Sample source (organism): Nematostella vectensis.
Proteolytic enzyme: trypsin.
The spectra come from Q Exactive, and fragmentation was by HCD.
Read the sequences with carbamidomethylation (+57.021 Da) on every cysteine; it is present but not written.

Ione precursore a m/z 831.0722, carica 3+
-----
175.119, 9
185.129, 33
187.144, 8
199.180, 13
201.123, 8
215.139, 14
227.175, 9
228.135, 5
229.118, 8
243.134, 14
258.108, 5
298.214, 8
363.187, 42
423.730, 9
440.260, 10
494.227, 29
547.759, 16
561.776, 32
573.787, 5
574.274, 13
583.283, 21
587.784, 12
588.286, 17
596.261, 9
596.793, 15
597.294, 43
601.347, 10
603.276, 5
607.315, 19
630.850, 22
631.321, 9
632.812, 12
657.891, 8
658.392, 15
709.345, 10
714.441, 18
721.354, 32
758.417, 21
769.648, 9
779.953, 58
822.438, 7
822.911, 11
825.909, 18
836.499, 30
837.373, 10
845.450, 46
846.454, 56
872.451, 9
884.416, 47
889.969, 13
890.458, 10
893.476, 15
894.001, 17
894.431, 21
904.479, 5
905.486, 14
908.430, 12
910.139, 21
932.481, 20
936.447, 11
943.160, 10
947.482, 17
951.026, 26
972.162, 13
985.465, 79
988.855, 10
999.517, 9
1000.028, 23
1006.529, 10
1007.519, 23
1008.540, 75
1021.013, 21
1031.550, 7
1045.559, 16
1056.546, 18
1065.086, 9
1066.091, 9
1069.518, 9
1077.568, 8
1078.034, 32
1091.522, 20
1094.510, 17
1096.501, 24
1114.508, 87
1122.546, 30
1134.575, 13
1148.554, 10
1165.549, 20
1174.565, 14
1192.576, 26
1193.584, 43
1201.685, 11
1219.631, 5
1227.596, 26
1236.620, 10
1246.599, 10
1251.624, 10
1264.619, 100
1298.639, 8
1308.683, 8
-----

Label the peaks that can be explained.
y_3+ +SEK: 363.187
y_4+ +M: 494.227
y_5+ +L: 607.315
y_6+ +N: 721.354
y_7+ +Y: 884.416
y_8+ +T: 985.465
y_9+ +E: 1114.508
y_10+ +I: 1227.596
y_11+ +A: 1298.639
b_9+: 894.431
b_10+ +I: 1007.519
b_11+ +D: 1122.546
b_11++: 561.776
b_12+ +A: 1193.584
b_12++: 597.294
b_13+ +A: 1264.619
b_13++: 632.812
y_9-H2O+: 1096.501
y_20-H2O++: 1094.510
b_12-H2O++: 588.286
b_13-H2O+: 1246.599
a_13+: 1236.620
int(DAA): 258.108

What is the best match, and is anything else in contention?
VSVGIHGEDIDAAIETYNLMSEK - 99%

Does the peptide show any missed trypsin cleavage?
No.

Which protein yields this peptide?
Ribonucleoside-diphosphate reductase (NEMVEDRAFT_v1g158066, A7RFW8), residues 184 to 206.

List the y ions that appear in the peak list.
y3, y4, y5, y6, y7, y8, y9, y10 and y11.

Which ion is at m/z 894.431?
The signal at m/z 894.431 is annotated b_9+: the first 9 residues (VSVGIHGED), charge 1+.